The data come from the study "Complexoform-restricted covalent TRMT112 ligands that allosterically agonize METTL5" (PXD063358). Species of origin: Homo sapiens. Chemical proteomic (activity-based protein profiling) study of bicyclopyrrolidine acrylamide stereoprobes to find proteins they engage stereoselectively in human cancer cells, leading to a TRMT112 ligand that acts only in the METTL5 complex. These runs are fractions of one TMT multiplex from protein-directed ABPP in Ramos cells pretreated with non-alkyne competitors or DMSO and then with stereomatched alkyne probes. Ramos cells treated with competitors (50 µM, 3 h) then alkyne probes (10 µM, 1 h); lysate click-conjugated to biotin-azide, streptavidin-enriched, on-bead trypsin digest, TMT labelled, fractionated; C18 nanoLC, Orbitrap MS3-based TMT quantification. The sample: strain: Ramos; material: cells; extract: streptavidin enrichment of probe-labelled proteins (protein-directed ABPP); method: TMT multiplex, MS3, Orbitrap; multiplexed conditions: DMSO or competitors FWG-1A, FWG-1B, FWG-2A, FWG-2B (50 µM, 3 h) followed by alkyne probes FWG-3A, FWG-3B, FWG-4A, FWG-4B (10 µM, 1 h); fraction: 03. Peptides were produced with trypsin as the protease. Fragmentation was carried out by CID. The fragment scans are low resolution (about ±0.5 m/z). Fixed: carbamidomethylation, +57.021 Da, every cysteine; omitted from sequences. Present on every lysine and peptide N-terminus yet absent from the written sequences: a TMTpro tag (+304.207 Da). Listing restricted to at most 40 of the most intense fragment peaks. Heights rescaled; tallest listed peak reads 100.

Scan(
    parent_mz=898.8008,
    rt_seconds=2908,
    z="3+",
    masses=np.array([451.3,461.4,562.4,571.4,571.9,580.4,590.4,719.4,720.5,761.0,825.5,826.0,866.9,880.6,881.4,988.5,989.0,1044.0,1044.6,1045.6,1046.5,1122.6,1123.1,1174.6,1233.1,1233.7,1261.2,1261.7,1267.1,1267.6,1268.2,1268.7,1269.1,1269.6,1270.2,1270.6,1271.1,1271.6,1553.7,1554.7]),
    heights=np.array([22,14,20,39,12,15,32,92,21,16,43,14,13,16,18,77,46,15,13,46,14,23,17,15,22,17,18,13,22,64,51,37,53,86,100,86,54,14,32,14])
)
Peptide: GVEEPGGDEYTDEKEK (confident, 99%)
Modifications: only the fixed ones | Precursor error: -1.8 ppm | Intensity explained: 41% | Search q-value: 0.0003 | Protein: Rho GTPase-activating protein 30 (ARHGAP30, Q7Z6I6) | Measured neutral mass: 2693.381 Da | Residues the ladder does not order: G1-V2, P5-D8, Y10-D12, E13-K14
Peak identities: 451.3: y1 | 580.4: y2 | 571.4: y4^2 | 761.0: y7^2 | 825.5: y8^2 | 988.5: y12^2 | 461.4: b2 | 590.4: b3 | 719.4: b4 | 1045.6: b8 | 1174.6: b9 | 1553.7: b12 | 1122.6: b15^2 | 1044.0: y13-H2O^2 | 562.4: a3 or y2-H2O | 720.5: b4 M+1 | 1046.5: b8 M+1 | 1554.7: b12 M+1